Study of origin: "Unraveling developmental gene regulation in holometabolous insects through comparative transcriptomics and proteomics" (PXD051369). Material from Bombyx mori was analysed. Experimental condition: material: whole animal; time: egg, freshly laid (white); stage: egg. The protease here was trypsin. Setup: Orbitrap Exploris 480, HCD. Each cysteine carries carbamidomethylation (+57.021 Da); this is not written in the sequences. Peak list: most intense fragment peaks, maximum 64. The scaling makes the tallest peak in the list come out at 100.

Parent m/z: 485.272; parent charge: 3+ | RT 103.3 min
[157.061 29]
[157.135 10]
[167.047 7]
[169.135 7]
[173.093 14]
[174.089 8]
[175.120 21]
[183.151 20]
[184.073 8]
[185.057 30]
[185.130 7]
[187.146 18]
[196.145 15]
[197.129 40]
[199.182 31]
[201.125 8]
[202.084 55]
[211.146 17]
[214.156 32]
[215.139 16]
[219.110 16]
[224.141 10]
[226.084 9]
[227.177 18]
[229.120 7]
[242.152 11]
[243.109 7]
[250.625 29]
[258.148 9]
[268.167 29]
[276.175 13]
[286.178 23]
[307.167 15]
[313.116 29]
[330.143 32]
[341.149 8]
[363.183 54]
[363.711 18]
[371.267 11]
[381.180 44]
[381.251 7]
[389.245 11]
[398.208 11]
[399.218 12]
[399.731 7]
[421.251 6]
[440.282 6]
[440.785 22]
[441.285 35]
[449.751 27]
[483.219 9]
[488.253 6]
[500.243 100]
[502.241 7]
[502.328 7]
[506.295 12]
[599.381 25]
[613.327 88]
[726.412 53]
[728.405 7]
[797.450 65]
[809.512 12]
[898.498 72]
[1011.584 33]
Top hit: SNQILTAIIHGMR (99%)
Theoretical neutral mass: 1452.7871 Da | Neutral mass: 1452.794 Da | Order not shown by the fragments: S1-N2, G11-M12
Fragment matches: 157.135 (internal-AI-CO); 173.093 (internal-TA); 174.089 (a2); 175.120 (y1); 184.073 (b2-H2O); 185.057 (b2-NH3); 185.130 (internal-AI); 187.146 (internal-LT-CO); 197.129 (internal-LT-H2O); 199.182 (internal-IL-CO); 202.084 (b2); 214.156 (internal-QI-CO); 215.139 (internal-LT); 227.177 (internal-IL); 242.152 (internal-QI); 243.109 (internal-NQ); 250.625 (y4^2); 268.167 (internal-LTA-H2O); 286.178 (internal-LTA); 307.167 (y5^2); 313.116 (b3-NH3); 330.143 (b3); 363.183 (y3); 363.711 (y6^2); 449.751 (y8^2); 483.219 (y4-NH3); 500.243 (y4); 506.295 (y9^2); 613.327 (y5); 726.412 (y6); 728.405 (b7); 797.450 (y7); 898.498 (y8); 1011.584 (y9)